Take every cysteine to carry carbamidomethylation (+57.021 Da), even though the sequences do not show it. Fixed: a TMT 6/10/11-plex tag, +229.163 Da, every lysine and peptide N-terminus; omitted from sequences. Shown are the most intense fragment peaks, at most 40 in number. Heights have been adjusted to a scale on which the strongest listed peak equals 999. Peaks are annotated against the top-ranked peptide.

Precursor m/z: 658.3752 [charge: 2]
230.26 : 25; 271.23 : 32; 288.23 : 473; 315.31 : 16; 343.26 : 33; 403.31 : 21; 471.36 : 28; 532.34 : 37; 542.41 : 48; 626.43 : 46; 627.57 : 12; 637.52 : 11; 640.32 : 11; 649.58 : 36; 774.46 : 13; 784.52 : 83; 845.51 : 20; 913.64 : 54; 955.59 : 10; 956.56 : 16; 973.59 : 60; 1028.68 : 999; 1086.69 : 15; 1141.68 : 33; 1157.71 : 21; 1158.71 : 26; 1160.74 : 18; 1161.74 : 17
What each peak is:
288.23	y2
403.31	y3
532.34	y4
845.51	y7
973.59	y8
343.26	b1
471.36	b2
542.41	b3
784.52	b5
913.64	b6
1028.68	b7
1141.68	b8
271.23	y2-17
955.59	y8-18
956.56	y8-17
637.52	b4-18
315.31	a1
649.58	p-18^2
Potential peptides:
1. IQALEEDLR (0.99)
Modified residues: only the fixed ones
Molecular formula: C54[13C]4H99N14[15N]O19
Mass error: +0.9 ppm
Share of listed intensity explained: 91%
Bond coverage: 7 of 8
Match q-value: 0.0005
Observed mass: 1314.736 Da
Order not fixed by the main ion series: L4-E5

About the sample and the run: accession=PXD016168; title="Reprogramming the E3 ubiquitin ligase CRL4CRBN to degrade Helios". The sample was taken from Homo sapiens. Conditions of this sample: run type: fraction series; strain: Jurkat; material: cells; health: T-cell acute lymphoblastic leukemia cell line; time: 4 hours; tmt channels: vehicle (DMSO) x3, ALV1 1 µM, ALV2 1 µM; fraction: 13. enzyme=trypsin. Acquired on Orbitrap Fusion Lumos with CID. Expect fragment mass errors of up to 0.5 m/z.